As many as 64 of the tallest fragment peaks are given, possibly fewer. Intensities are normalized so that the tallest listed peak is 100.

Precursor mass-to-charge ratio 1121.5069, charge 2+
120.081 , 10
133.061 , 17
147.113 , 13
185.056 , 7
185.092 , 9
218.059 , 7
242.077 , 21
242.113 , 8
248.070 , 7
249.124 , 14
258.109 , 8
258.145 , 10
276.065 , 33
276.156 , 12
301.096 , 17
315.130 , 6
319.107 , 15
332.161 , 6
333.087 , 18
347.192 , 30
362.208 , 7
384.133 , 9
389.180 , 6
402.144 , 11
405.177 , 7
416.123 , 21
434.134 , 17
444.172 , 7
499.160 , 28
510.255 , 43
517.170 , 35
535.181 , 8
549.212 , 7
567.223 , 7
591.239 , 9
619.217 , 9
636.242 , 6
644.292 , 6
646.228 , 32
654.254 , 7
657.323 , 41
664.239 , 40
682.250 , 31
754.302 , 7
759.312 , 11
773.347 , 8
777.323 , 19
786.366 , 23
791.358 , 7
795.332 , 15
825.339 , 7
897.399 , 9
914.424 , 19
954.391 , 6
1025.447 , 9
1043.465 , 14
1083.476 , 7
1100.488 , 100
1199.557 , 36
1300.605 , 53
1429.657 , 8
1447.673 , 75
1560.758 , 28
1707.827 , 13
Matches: {"DC[+57.0215]GTTFIFTVGEQEFYAEK": "very strong"}
Mods: carbamidomethylation on C2; Calculated monoisotopic mass: 2240.9936 Da; Precursor mass error: +2.5 ppm; Observed mass: 2240.999 Da; Stretches of unproven order: D1-C2, T9-V10, G11-E12
Marked peaks: 120.081 -> F immonium; 147.113 -> y1; 218.059 -> int. C[+57.0215]G; 248.070 -> a2; 249.124 -> int. TF; 258.109 -> int. EQ; 258.145 -> y2-H2O; 276.065 -> b2; 276.156 -> y2; 301.096 -> int. C[+57.0215]GT-H2O; 315.130 -> int. GEQ; 319.107 -> int. C[+57.0215]GT; 333.087 -> b3; 347.192 -> y3; 362.208 -> int. TFI; 405.177 -> int. QEF; 416.123 -> b4-H2O; 434.134 -> b4; 444.172 -> int. GEQE; 510.255 -> y4; 517.170 -> b5-H2O; 535.181 -> b5; 654.254 -> a6; 657.323 -> y5; 664.239 -> b6-H2O; 682.250 -> b6; 777.323 -> b7-H2O; 786.366 -> y6; 795.332 -> b7; 897.399 -> y7-NH3; 914.424 -> y7; 1025.447 -> b9-H2O; 1100.488 -> y9; 1300.605 -> y11; 1429.657 -> y12-H2O; 1447.673 -> y12; 1560.758 -> y13; 1707.827 -> y14

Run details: The peptides result from digestion with trypsin. Measured on Orbitrap Exploris 480 (HCD).